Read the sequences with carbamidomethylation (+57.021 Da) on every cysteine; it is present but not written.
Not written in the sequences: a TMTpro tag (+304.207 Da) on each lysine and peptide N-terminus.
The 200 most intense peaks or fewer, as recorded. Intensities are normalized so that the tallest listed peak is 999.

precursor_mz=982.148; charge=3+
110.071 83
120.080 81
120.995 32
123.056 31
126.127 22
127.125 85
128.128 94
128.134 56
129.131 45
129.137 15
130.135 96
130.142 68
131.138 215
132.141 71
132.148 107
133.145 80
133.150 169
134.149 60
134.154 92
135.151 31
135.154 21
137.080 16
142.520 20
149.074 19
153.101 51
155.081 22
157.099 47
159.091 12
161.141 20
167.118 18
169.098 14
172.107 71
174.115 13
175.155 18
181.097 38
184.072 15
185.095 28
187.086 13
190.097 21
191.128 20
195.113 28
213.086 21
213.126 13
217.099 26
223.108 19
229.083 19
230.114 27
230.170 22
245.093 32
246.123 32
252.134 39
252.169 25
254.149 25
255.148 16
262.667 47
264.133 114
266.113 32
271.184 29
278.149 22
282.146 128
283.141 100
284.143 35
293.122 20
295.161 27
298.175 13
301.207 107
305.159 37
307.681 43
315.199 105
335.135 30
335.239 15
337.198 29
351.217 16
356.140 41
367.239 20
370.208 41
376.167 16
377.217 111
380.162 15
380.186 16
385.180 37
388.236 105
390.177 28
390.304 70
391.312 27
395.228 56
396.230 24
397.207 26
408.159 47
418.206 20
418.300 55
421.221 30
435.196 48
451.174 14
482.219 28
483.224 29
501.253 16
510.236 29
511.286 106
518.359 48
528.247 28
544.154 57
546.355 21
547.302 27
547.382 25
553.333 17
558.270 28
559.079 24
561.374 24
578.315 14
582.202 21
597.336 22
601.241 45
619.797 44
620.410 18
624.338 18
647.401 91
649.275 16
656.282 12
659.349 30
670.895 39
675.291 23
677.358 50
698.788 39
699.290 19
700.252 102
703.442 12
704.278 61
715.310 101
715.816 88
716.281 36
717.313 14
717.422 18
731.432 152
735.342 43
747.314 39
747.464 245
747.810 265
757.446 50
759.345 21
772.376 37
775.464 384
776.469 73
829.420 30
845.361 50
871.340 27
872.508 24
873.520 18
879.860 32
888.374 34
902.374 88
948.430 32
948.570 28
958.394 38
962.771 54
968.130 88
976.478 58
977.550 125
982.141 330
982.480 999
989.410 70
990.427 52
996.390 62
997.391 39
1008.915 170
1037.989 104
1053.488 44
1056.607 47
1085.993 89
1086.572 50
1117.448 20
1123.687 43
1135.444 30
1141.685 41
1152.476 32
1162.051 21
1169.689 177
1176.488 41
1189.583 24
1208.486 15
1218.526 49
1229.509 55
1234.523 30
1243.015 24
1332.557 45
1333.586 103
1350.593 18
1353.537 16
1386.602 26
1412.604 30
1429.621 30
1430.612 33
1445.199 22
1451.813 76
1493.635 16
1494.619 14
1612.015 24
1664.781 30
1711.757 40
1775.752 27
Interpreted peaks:
| m/z | ion |
|---|---|
| 482.22 | y3 +CFR |
| 845.36 | y6 +TFD |
| 902.37 | y7 +G |
| 989.41 | y8 +S |
| 1152.48 | y9 +Y |
| 698.79 | y11++ +PM[+15.9949] |
| 1493.64 | y12 +P |
| 747.31 | y12++ |
| 1775.75 | y15 +PGQ |
| 888.37 | y15++ |
| 418.30 | b1 +L |
| 546.36 | b2 +Q |
| 647.40 | b3 +T |
| 775.46 | b4 +Q |
| 872.51 | b5 +P |
| 1056.61 | b7 +PS |
| 1169.69 | b8 +L |
| 1451.81 | b11 +PGQ |
| 305.16 | y2-NH3 |
| 1135.44 | y9-NH3 |
| 1429.62 | y12-CH4SO |
| 715.31 | y12-CH4SO++ |
| 1711.76 | y15-CH4SO |
| 879.86 | y15-NH3++ |
| 757.45 | b4-H2O |
| 390.30 | a1 |
| 518.36 | a2 |
| 747.46 | a4 |
| 1141.69 | a8 |
| 976.48 | prec-NH3+++ |
| 264.13 | PPS-H2O internal |
| 282.15 | PPS internal |
| 283.14 | PGQ internal |
| 298.18 | PSL internal |
| 395.23 | PPSL internal |
| 408.16 | PM[+15.9949]Y internal |
| 120.08 | Imm-F |
| 126.13 | reporter ion |
| 127.13 | reporter ion |
| 128.13 | reporter ion |
| 128.13 | reporter ion |
| 129.13 | reporter ion |
| 129.14 | reporter ion |
| 130.14 | reporter ion |
| 130.14 | reporter ion |
| 131.14 | reporter ion |
| 132.14 | reporter ion |
| 132.15 | reporter ion |
| 133.15 | reporter ion |
| 133.15 | reporter ion |
| 134.15 | reporter ion |
| 134.15 | reporter ion |
| 135.15 | reporter ion |
| 135.15 | reporter ion |
| 284.14 | PGQ internal M+1 |
| 396.23 | PPSL internal M+1 |
| 699.29 | y11++ M+1 |
| 715.82 | y12-CH4SO++ M+1 |
| 776.47 | b4 M+1 |
First choice: LQTQPPSLPGQPPM[+15.9949]YSGTFDCFR
P(correct): 0.99
PTMs: oxidation on M14
Formula: C125[13C]7H199N31[15N]2O39S2
Monoisotopic mass: 2943.4220 Da
Protein: Mitochondrial carnitine/acylcarnitine carrier protein (SLC25A20, O43772)
Protein positions: 38-60
Species: Homo sapiens
Observed mass: 2943.422 Da

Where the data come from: Taxon: Homo sapiens. Sample conditions: run type: fraction series; material: spinal cord tissue; extract: high-pH reversed-phase peptide fraction; fraction: 05. Digestion: trypsin. Instrument: Orbitrap Astral, HCD.